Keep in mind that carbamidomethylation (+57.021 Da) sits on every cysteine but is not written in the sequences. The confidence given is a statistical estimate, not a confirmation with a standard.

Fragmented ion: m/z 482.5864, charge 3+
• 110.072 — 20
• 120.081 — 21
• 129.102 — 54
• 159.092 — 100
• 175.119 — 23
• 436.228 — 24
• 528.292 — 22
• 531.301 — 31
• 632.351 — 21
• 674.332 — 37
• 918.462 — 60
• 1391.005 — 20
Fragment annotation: y1 175.119, y3 436.228, y5 674.332, y7 918.462, b5 528.292, H immonium 110.072, F immonium 120.081, W immonium 159.092
ID: KGGVWPFTHFNR
Estimated confidence: fairly high
Molecular formula: C69H96N20O15
Precursor error: +0.7 ppm
Explained intensity: 71%
Backbone bonds with an ion: 4 of 11
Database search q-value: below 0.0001

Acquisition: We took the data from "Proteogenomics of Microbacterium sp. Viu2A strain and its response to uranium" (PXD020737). Source organism: Microbacterium sp. Conditions of this sample: strain: Viu2A. Digested with trypsin. Run on Q Exactive HF.